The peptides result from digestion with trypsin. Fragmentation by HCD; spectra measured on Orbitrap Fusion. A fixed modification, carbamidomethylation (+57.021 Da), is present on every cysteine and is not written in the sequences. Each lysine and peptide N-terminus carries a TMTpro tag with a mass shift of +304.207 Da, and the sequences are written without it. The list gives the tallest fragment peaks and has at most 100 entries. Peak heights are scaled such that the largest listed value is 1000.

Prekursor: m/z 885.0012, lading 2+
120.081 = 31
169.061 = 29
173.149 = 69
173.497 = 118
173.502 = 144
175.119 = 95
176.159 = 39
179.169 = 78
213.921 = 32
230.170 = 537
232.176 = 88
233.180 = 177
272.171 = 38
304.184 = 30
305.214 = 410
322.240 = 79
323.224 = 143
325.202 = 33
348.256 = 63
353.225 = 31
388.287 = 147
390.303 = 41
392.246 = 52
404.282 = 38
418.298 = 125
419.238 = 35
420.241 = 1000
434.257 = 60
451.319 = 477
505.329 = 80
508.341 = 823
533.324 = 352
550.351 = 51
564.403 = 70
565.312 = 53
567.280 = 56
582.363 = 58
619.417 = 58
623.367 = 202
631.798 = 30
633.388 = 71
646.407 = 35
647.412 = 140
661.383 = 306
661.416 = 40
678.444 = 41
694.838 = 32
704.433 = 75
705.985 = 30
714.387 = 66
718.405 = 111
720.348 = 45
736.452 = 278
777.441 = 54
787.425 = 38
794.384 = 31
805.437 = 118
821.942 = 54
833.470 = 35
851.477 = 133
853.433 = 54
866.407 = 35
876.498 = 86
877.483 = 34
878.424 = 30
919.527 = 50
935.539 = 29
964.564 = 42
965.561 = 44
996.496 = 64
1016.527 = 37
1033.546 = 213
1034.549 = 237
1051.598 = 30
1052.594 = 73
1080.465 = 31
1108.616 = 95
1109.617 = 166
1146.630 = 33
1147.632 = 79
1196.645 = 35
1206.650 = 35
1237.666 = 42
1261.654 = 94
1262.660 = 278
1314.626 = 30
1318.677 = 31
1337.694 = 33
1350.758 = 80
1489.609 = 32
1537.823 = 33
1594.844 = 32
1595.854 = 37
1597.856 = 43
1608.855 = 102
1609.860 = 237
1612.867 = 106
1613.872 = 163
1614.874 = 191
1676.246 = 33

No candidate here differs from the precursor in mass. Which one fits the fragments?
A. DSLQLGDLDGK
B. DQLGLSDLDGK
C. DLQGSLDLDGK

Best fit: C
The b and y ions that match come to 10 for A, 14 for B and 17 for C.

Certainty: 0.99
Interpreted peaks:
- y1, 451.319
- y2, 508.341
- y3, 623.367
- y4, 736.452
- y5, 851.477
- y6, 964.564
- y7, 1051.598
- y8, 1108.616
- b1, 420.241
- b2, 533.324
- b3, 661.383
- b4, 718.405
- b5, 805.437
- b7, 1033.546
- b8, 1146.630
- b9, 1261.654
- b10, 1318.677
- y5-H2O, 833.470
- b5-H2O, 787.425
- b7-NH3, 1016.527
- a1, 392.246
- a2, 505.329
- a3, 633.388
- a5, 777.441
- tag ion, 305.214
- y6+i, 965.561
- b7+i, 1034.549